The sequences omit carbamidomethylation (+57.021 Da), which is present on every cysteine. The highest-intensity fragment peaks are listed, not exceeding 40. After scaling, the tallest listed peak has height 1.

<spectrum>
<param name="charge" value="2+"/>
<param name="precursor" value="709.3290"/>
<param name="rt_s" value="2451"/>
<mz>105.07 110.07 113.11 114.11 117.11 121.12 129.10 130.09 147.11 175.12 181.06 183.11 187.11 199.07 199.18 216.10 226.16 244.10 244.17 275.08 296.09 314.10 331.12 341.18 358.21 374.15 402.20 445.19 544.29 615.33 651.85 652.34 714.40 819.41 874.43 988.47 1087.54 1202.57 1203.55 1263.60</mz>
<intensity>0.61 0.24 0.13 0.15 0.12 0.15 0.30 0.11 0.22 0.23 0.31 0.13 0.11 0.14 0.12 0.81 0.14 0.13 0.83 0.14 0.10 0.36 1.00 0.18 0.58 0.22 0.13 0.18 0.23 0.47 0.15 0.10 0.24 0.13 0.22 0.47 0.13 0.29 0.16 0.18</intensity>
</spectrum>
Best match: SQDVNCVAWNPK
Match confidence: very strong, 99%
Competing matches: none found
Mods: only the fixed ones
Matched intensity: 69%
From protein: Probable cytosolic iron-sulfur protein assembly protein CIAO1 (CIAO1, O76071)
Position in protein: 303-314
Taxon: Homo sapiens
Measured neutral mass: 1416.643 Da
Order taken from the database: S1-Q2
Peak annotations: b3 at 331.12, y2 at 244.17, b2 at 216.10, y3 at 358.21, y5 at 615.33, y8 at 988.47, b3-NH3 at 314.10, y1-H2O at 129.10, y10 at 1202.57, y6 at 714.40, y4 at 544.29, y7 at 874.43, int(VNC) at 374.15, y1 at 147.11, y3-NH3 at 341.18, int(NCVA) at 445.19, b2-NH3 at 199.07, int(NC) at 275.08, y2-H2O at 226.16, int(QD) at 244.10, y9 at 1087.54, y1-NH3 at 130.09

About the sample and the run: Taxon: Homo sapiens. Experimental condition: material: kidney tissue; method: LC-MS/MS, Q Exactive HF. Frag. method: HCD.